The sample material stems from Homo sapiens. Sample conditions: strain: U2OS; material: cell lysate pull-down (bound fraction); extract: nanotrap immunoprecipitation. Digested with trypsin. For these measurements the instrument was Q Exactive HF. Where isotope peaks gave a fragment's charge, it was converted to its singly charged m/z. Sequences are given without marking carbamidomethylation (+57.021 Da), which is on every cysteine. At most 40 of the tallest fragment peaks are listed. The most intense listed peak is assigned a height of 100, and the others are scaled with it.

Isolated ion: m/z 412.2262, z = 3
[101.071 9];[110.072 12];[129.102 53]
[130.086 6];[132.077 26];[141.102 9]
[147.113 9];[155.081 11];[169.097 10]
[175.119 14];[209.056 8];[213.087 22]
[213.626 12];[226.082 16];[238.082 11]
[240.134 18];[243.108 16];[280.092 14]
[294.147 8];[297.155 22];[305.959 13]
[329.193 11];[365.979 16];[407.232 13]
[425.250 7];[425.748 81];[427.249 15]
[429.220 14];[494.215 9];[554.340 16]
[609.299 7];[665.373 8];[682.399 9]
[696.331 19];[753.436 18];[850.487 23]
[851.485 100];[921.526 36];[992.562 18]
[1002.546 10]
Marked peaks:
| m/z | ion |
|---|---|
| 175.119 | y1 +R |
| 329.193 | y3 +PG |
| 213.626 | y4(2+) +P |
| 554.340 | y5 +K |
| 682.399 | y6 +Q |
| 753.436 | y7 +A |
| 850.487 | y8 +P |
| 425.748 | y8(2+) |
| 921.526 | y9 +A |
| 992.562 | y10 +A |
| 243.108 | b2 +NQ |
| 665.373 | y6-17 |
| 226.082 | b2-17 |
| 240.134 | internal AAP |
| 297.155 | internal PAQ |
| 425.250 | internal PAQK |
| 101.071 | imm. Q |
ID: NQAAPAQKPPGR
Confidence: very high, 99%
Other possibilities: none in contention
Molecular formula: C52H87N19O16
Precursor error: -0.8 ppm
Protein match: EZH inhibitory protein (EZHIP, Q86X51)
Residues: 154-165
Organism: Homo sapiens
Residues whose order the peaks leave open: N1-Q2, P10-G11